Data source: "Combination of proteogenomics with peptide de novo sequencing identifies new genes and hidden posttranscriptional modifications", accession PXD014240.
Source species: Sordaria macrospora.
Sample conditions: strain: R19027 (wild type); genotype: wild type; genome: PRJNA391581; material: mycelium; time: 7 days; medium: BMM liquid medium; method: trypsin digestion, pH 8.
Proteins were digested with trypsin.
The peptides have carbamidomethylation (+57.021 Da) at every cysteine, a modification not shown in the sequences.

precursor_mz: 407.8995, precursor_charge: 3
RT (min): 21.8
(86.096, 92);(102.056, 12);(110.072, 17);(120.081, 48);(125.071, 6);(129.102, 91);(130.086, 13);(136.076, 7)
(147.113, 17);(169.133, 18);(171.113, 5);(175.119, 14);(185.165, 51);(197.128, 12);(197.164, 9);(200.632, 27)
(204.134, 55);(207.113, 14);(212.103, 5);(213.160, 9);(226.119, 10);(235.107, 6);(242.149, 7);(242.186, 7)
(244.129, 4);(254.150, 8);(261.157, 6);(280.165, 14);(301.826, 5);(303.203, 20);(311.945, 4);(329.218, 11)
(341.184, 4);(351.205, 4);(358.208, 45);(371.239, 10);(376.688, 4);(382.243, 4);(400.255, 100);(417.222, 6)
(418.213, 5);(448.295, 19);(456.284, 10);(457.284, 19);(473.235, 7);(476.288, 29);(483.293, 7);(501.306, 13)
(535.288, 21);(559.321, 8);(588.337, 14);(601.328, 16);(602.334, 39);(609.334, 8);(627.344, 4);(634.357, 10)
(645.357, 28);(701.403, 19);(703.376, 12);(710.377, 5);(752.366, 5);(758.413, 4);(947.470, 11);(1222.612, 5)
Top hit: KISFTGSTPVGK
Posterior probability: 99%
Modifications: none | Monoisotopic mass: 1220.6765 Da | Explained intensity: 63% | Bond coverage: 10 of 11 | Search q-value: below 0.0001 | From protein: Succinate-semialdehyde dehydrogenase (SMACR_00212, A0A8S9A7Z7) | Residues: 274-285 | Taxon: Sordaria macrospora | Neutral mass: 1220.677 Da | Residues whose order the peaks leave open: K1-I2
Annotated peaks:
86.096 → immonium L/I
120.081 → immonium F
129.102 → y(1)-18
130.086 → y(1)-17
147.113 → y(1)
169.133 → PV-28 internal
197.128 → PV internal
200.632 → y(4)^2
204.134 → y(2)
207.113 → SF-28 internal
235.107 → SF internal
242.149 → y(5)-18^2
242.186 → b(2)
254.150 → PVG internal
280.165 → b(5)-18^2
303.203 → y(3)
329.218 → b(3)
382.243 → y(4)-18
400.255 → y(4)
448.295 → a(4)
476.288 → b(4)
483.293 → y(5)-18
501.306 → y(5)
559.321 → b(5)-18
588.337 → y(6)
627.344 → y(7)-18
634.357 → b(6)
645.357 → y(7)
703.376 → b(7)-18